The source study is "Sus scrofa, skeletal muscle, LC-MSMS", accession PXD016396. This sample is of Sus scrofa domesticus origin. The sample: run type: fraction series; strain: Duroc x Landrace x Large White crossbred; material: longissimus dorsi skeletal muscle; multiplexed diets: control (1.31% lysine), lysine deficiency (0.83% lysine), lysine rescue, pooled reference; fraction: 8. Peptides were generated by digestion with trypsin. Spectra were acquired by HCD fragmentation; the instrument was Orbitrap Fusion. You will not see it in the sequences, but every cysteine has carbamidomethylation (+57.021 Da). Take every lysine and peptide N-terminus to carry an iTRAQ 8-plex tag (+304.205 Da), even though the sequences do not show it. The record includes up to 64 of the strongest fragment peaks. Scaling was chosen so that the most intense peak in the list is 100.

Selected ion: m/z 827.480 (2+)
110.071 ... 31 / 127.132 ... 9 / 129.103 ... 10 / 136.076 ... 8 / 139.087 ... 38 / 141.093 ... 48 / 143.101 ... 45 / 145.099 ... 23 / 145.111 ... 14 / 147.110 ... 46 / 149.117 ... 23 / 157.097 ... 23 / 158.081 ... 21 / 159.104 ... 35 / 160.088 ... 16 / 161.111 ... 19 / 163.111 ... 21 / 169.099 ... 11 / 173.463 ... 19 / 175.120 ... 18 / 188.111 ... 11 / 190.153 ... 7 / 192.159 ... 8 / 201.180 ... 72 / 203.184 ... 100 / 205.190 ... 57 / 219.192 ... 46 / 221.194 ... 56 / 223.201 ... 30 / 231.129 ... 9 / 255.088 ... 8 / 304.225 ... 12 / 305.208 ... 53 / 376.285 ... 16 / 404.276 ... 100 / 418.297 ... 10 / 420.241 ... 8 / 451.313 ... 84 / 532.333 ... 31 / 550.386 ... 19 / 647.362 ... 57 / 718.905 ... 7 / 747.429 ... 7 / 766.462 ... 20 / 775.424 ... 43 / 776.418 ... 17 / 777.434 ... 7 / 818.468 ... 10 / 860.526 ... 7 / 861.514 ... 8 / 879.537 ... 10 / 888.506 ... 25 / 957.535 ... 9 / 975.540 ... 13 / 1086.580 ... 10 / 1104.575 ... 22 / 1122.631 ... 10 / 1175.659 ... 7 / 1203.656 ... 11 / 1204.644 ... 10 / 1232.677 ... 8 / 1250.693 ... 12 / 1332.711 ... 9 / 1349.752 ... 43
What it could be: {"VQDQLSEVK": 0.99}
Mods: only the fixed ones
Calculated mass: 1652.9559 Da
Bonds covered: 8 of 8
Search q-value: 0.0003
Measured neutral mass: 1652.945 Da
Order not fixed by the main ion series: none
Fragment matches: 451.313 -> y1 +K, 550.386 -> y2 +V, 766.462 -> y4 +SE, 879.537 -> y5 +L, 1122.631 -> y7 +DQ, 1250.693 -> y8 +Q, 404.276 -> b1 +V, 532.333 -> b2 +Q, 647.362 -> b3 +D, 775.424 -> b4 +Q, 888.506 -> b5 +L, 975.540 -> b6 +S, 1104.575 -> b7 +E, 1203.656 -> b8 +V, 1232.677 -> y8-18, 957.535 -> b6-18, 1086.580 -> b7-18, 376.285 -> a1, 747.429 -> a4, 1175.659 -> a8, 818.468 -> precursor-18^2